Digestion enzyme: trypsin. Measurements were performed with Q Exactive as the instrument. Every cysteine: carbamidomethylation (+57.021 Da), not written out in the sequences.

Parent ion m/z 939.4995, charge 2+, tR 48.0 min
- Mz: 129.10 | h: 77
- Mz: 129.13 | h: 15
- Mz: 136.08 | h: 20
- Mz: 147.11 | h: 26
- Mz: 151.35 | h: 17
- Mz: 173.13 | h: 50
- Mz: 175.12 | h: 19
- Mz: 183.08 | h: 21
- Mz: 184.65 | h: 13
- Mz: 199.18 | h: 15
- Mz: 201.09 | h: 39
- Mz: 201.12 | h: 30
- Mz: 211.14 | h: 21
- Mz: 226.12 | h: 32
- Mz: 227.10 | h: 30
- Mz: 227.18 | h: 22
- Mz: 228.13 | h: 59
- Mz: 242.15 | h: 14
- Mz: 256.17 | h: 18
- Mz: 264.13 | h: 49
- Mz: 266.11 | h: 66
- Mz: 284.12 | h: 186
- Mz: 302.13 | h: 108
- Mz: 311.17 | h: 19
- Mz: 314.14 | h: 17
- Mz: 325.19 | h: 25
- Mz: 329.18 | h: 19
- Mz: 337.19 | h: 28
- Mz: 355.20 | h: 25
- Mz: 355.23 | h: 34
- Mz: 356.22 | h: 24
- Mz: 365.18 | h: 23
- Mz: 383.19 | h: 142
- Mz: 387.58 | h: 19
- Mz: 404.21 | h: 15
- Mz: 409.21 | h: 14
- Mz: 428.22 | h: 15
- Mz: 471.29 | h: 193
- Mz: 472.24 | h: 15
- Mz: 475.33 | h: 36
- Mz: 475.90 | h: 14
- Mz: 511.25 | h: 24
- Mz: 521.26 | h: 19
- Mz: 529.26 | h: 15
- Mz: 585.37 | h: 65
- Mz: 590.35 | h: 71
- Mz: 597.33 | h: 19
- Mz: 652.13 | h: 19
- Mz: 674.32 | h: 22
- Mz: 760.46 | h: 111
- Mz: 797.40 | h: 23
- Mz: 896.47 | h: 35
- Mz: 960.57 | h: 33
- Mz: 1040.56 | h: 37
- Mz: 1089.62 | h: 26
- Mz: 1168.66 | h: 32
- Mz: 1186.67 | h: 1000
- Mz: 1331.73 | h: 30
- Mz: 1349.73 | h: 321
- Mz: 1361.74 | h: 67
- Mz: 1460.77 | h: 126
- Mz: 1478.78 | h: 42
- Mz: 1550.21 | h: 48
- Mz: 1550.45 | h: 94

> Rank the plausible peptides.
1. EATVQYPESIGIDSLKK, 0.99

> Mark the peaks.
ion	m/z
y11	1186.67
y12	1349.73
b3-H2O	284.12
b4-H2O	383.19
y13-NH3	1460.77
y7	760.46
b3	302.13
y1-H2O	129.10
y5	590.35
internal VQ	228.13
internal TV-CO	173.13
b2	201.09
y4	475.33
y9	960.57
y11-H2O	1168.66
y12-H2O	1331.73
internal PE	227.10
internal TV	201.12
y10	1089.62
y1	147.11
b5-H2O	511.25
b6-H2O	674.32
b2-H2O	183.08
immonium Y	136.08
internal PESIGI	597.33
internal TVQ	329.18
internal TVQ-H2O	311.17
internal PES	314.14
b5	529.26